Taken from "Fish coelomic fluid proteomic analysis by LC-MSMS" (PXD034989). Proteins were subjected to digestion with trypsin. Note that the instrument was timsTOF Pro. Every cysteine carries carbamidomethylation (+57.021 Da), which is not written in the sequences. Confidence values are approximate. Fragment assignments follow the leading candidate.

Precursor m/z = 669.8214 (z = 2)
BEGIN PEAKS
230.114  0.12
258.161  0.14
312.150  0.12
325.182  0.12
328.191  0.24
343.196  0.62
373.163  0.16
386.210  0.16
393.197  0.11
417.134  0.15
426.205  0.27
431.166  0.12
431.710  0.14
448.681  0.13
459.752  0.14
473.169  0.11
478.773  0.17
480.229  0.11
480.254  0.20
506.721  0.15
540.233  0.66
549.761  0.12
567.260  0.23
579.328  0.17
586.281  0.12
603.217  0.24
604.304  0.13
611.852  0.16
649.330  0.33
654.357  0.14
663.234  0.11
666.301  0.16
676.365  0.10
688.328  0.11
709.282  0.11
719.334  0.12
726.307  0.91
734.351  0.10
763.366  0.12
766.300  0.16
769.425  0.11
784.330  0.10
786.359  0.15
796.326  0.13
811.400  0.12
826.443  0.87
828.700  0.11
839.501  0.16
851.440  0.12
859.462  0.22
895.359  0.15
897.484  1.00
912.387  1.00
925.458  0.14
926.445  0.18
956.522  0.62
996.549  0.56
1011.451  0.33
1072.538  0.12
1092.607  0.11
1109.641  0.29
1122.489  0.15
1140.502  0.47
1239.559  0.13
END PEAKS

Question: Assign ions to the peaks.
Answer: 540.233 is y4, 726.307 is y5, 912.387 is y6, 1011.451 is y7, 1140.502 is y8, 1239.559 is y9, 328.191 is b3, 709.282 is y5-NH3, 895.359 is y6-NH3, 1122.489 is y8-H2O, 603.217 is int(WWDD)

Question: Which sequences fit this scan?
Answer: VVEVWWDDYK
ID confidence: firm, 99%